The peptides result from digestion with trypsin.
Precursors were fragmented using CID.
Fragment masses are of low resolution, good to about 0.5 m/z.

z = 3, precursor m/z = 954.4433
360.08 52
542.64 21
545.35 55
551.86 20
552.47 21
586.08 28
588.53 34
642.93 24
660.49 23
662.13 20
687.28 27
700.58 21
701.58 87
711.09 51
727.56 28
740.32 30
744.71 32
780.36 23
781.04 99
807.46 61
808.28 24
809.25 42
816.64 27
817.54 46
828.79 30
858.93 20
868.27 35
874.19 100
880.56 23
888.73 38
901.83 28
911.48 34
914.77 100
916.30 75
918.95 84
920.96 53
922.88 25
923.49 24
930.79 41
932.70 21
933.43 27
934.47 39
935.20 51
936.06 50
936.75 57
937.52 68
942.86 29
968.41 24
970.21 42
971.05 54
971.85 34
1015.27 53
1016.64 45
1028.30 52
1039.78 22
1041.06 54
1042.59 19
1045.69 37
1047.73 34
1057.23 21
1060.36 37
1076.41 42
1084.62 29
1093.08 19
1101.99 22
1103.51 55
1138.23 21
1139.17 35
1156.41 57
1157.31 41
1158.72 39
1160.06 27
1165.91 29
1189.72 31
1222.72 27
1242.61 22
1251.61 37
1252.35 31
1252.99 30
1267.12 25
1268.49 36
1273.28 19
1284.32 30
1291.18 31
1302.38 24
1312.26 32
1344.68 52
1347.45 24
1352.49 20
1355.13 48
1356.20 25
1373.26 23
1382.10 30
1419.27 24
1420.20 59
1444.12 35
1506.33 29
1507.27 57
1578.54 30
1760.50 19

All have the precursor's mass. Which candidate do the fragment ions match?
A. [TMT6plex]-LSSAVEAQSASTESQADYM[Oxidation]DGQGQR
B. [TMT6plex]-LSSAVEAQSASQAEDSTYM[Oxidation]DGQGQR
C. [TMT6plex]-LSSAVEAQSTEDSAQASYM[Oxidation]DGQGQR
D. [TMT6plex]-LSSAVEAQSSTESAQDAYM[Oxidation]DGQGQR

[TMT6plex]-LSSAVEAQSSTESAQDAYM[Oxidation]DGQGQR, listed as D. Counting the matched b and y ions gives 14 for A, 14 for B, 12 for C and 19 for D.

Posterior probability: 99%
Annotation:
b_17-H2O++: 937.52
y_7: 807.46
y_10: 1156.41
y_5: 545.35
y_3: 360.08
b_18++: 1028.30
y_8: 970.21
y_10 13C: 1157.31
b_22++: 1251.61
b_10: 1189.72
y_11: 1284.32
b_9-H2O: 1084.62
b_16-H2O++: 901.83
b_5: 687.28
y_11++: 642.93
y_7 13C: 808.28
y_16++: 880.56
b_14-H2O++: 780.36
b_19++: 1101.99
b_22-H2O++: 1242.61
b_9++: 551.86